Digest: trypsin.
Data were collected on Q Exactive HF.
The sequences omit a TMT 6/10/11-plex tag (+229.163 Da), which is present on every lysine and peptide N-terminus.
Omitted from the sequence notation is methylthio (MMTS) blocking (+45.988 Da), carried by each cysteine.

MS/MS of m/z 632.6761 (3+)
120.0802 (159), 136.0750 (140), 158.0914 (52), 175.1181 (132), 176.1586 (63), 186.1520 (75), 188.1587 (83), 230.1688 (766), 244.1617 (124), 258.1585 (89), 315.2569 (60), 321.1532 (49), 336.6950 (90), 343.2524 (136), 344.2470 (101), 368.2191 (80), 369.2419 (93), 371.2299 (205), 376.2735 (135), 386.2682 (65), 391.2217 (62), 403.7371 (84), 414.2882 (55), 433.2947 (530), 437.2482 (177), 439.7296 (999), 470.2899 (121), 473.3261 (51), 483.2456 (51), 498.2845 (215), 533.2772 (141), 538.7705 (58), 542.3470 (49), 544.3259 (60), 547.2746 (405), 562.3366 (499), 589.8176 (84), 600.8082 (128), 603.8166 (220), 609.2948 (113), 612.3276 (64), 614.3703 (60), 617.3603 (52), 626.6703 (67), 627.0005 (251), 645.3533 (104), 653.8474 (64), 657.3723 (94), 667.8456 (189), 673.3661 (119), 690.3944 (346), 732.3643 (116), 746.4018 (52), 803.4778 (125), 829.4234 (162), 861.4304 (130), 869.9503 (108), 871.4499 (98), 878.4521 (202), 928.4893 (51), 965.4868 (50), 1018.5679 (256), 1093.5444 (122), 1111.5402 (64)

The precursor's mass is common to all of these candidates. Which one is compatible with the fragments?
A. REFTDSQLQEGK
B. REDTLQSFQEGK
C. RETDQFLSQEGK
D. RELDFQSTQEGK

A
Matched b and y ions by option: 17 for A, 9 for B, 9 for C and 10 for D.

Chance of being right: 0.99
Interpreted peaks: y1+ 376.2735, y2+ 433.2947, y3+ 562.3366, y4+ 690.3944, y5+ 803.4778, y7+ 1018.5679, b1+ 386.2682, b2++ 258.1585, b5+ 878.4521, b5++ 439.7296, b6+ 965.4868, b6++ 483.2456, b7+ 1093.5444, b7++ 547.2746, b8++ 603.8166, b9++ 667.8456, b10++ 732.3643, y3-H2O+ 544.3259, y4-NH3+ 673.3661, y4-H2O++ 336.6950, b2-NH3+ 498.2845, b3-NH3+ 645.3533, b4-NH3+ 746.4018, b5-NH3+ 861.4304, precursor-H2O+++ 626.6703, precursor-NH3+++ 627.0005, imm(F) 120.0802, whole tag 230.1688